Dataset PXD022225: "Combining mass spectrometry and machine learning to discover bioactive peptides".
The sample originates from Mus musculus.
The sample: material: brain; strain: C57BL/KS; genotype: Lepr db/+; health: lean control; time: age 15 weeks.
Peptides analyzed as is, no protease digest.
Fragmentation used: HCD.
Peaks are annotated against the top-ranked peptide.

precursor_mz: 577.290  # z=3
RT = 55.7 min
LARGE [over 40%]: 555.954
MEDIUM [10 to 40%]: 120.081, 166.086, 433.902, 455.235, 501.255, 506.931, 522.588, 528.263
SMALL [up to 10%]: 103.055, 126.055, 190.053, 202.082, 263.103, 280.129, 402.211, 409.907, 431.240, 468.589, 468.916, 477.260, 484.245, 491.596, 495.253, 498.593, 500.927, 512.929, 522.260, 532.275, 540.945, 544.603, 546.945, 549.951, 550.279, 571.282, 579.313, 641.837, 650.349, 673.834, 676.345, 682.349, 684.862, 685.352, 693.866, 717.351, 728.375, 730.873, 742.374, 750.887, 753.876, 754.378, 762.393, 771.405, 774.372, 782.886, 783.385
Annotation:
120.081	F immonium
166.086	y1+
190.053	b1+
263.103	y2-NH3+
280.129	y2+
555.954	precursor-CH4SO+++
571.282	precursor-H2O+++
673.834	b10-NH3++
682.349	b10++
717.351	b11-NH3++
762.393	y12-NH3++
774.372	b12-NH3++
782.886	b12++
783.385	b12++ 13C
Best match: [Acetyl]-M[Oxidation]NYLRRRLSDSNF (confidence 0.90)
Calculated mass: 1728.8366 Da; Matched intensity: 46%; Backbone bonds with an ion: 4 of 12; Source protein: Synapsin-1 (Syn1, O88935); Location: 1-13